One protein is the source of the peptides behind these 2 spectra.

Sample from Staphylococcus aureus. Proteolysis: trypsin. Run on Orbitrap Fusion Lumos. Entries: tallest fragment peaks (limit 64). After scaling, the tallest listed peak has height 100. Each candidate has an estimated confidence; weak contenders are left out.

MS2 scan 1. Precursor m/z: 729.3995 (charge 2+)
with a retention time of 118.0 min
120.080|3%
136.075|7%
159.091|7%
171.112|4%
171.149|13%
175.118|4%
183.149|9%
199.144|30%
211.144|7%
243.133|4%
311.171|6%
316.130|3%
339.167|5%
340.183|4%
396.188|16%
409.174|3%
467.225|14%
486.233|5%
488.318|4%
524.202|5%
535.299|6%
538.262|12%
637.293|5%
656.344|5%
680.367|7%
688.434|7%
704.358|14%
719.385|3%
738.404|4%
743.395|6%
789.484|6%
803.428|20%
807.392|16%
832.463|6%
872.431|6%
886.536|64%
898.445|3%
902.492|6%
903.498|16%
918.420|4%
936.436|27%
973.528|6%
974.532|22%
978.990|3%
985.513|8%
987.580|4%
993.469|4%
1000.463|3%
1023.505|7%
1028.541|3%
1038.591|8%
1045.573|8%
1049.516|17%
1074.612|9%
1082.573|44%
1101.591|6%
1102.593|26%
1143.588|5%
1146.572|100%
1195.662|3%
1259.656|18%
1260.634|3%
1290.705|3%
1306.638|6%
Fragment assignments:
409.174	y3
524.202	y4
637.293	y5
807.392	y7
936.436	y8
1049.516	y9
1146.572	y10
1259.656	y11
199.144	b2
743.395	y7-CH4SO
872.431	y8-CH4SO
918.420	y8-H2O
1082.573	y10-CH4SO
1195.662	y11-CH4SO
171.149	a2
Plausible peptides:
#1 VVLPLEGLIDM(+15.99)DK - almost certain
Another precursor seems to contribute: VAWEVALESESTPTSLVLTR [z=3] - b2 171.112, y1 175.118, b4 486.233, y4 488.318, b6 656.344, y6 688.434, y7 789.484, y8 886.536, y9 987.580, y10 1074.612

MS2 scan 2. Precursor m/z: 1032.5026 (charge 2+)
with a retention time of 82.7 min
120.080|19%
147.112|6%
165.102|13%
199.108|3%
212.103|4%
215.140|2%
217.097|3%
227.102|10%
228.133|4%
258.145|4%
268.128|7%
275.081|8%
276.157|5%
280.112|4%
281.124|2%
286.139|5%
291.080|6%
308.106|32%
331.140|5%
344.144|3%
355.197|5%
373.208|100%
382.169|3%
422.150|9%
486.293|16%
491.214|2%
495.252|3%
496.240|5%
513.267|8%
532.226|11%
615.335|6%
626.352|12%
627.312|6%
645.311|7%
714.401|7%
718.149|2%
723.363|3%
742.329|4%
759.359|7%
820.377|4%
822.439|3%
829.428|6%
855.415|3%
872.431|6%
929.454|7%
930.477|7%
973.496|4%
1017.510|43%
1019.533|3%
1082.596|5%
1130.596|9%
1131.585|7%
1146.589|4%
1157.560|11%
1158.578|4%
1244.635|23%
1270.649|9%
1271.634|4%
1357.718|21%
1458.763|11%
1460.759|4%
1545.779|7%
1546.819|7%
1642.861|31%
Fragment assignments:
147.112	y1
276.157	y2
373.208	y3
486.293	y4
615.335	y5
714.401	y6
829.428	y7
930.477	y8
1017.510	y9
1130.596	y10
1244.635	y11
1357.718	y12
1458.763	y13
1545.779	y14
1642.861	y15
308.106	b2
422.150	b3
820.377	b7
258.145	y2-H2O
355.197	y3-H2O
280.112	a2
199.108	internal-PE-CO
212.103	internal-NP
215.140	internal-TL
227.102	internal-PE
228.133	internal-LN
268.128	internal-PST-H2O
275.081	internal-C(+57.02)N
286.139	internal-PST
344.144	internal-DVE
513.267	internal-PSTLN
626.352	internal-PSTLNI
120.080	immonium F
Plausible peptides:
#1 FC(+57.02)NPSTLNISTDVEIPEK - almost certain

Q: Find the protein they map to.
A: Valine--tRNA ligase (valS, Q931Q1).

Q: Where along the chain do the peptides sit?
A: FCNPSTLNISTDVEIPEK (773-790), VVLPLEGLIDMDK (801-813).

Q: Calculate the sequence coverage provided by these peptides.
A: 31 of the 876 residues, or 4%.